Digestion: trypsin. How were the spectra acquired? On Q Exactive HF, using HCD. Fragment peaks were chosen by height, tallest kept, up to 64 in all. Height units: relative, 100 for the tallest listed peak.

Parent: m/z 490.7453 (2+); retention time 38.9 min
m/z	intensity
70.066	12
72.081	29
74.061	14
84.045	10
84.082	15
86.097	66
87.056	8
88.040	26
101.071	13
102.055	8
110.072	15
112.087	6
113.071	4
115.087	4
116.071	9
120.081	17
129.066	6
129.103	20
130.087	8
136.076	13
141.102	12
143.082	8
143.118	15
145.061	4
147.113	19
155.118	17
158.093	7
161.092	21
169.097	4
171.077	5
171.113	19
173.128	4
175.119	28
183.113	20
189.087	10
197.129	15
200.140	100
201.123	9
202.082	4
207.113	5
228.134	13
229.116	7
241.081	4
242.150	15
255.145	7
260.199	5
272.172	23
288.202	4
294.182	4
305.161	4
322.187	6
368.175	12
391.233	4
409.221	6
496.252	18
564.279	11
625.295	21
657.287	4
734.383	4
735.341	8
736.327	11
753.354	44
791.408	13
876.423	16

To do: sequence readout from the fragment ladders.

At charge 2+, a precursor m/z of 490.7453 gives a neutral mass of 979.476 Da.

y series | from C-terminus | start H2O + H+ (19.018):
y1 175.119: +156.101 = R
y2 322.187: +147.068 = F
y3 409.221: +87.034 = S
y4 496.252: +87.031 = S
y5 625.295: +129.043 = E
y6 753.354: +128.059 = Q
From the final y ion to the full peptide (MH+): 227.13 = maybe A + R, or L/I + N, or Q + V; order not shown

That gives {227.13}QESSFR; these steps do not settle the rest.

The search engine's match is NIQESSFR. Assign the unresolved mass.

NI weighs 227.127, for the gap of 227.13.
The peptide's calculated mass is 979.472 Da.

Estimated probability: 99%
Marked peaks: a2 = 200.140; imm. L/I = 86.097; y6 = 753.354; y1 = 175.119; y5 = 625.295; y4 = 496.252; imm. F = 120.081; IQ internal = 242.150; b2 = 228.134; imm. Q = 101.071; y6-H2O++ = 368.175; y6-NH3 = 736.327; imm. E-H2O = 84.045; y6-H2O = 735.341; a1 = 87.056; imm. E = 102.055; y1-NH3 = 158.093; y3 = 409.221; imm. R-NH3 = 112.087; y2 = 322.187; y2-NH3 = 305.161